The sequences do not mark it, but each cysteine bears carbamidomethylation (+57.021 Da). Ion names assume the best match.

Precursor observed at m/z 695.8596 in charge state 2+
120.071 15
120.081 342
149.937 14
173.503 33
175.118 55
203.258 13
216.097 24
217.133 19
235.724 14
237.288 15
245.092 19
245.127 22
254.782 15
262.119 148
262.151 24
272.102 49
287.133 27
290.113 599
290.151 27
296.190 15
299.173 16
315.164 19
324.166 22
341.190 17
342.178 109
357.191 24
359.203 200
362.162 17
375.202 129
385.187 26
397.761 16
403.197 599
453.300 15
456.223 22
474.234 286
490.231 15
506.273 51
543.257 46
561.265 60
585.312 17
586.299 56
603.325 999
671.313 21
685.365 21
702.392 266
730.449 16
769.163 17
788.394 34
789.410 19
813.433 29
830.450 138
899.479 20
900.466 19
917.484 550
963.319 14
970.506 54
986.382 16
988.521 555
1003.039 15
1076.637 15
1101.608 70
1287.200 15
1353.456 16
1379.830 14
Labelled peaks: 120.081 immonium F; 175.118 y1; 216.097 int SQ; 245.127 y2-NH3; 262.119 a2; 262.151 y2; 272.102 b2-H2O; 287.133 int ASQ; 290.113 b2; 315.164 int SQV; 341.190 y3-H2O; 342.178 y3-NH3; 359.203 y3; 375.202 a3; 385.187 b3-H2O; 403.197 b3; 456.223 b4-H2O; 474.234 b4; 506.273 y4; 543.257 b5-H2O; 561.265 b5; 585.312 y5-H2O; 586.299 y5-NH3; 603.325 y5; 671.313 b6-H2O; 685.365 y6-NH3; 702.392 y6; 788.394 b7; 813.433 y7-NH3; 830.450 y7; 899.479 y8-H2O; 917.484 y8; 970.506 y9-H2O; 988.521 y9; 1101.608 y10
Suggested sequence: (fo)-NFLASQVPFPSR, probability 0.90
PTMs: formylation on the N-terminus
Monoisotopic mass: 1389.7041 Da
Matched intensity: 92%
Cleavages seen: 10 of 11
Organism: Mus musculus
Stretches of unproven order: N1-F2

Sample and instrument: The sample comes from Mus musculus. The peptides result from digestion with trypsin. Run on Orbitrap Fusion.